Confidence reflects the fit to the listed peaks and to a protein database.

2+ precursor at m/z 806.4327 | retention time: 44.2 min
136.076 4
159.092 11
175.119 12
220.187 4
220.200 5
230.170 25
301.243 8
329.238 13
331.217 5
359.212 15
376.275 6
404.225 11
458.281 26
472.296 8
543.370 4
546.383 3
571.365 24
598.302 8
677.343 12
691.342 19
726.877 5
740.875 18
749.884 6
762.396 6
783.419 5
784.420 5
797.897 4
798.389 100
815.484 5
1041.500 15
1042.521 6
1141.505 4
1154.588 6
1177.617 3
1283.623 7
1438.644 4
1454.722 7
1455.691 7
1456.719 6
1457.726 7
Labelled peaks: {"b2": 458.28, "whole tag": 230.17, "b3": 571.37, "y9": 1041.50, "b1": 329.24, "y1": 175.12, "y4": 404.23, "a1": 301.24, "y11": 1283.62, "y10": 1154.59, "b5": 815.48, "Imm-Y": 136.08, "a3": 543.37}
Likeliest peptide: [TMT6plex]-VELPFYTEGTAR - confident, 99%
Modifications: a TMT 6/10/11-plex tag on the N-terminus
Chemical formula: C71[13C]4H115N16[15N]O22
Monoisotopic mass: 1610.8507 Da
Share of listed intensity explained: 35%
Cleavages seen: 6 of 11
Protein: aminomethyltransferase (gcvT, A0ABX6NC04)
Protein positions: 349-360
Taxon: Oceanidesulfovibrio marinus
Residues the ladder does not order: P4-F5, Y6-E8, G9-A11

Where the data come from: The sample originates from Oceanidesulfovibrio marinus. Recorded for this sample: run type: fraction series; strain: CS1; material: cells. The digesting enzyme was trypsin. Spectra were recorded on Q Exactive Plus using HCD fragmentation.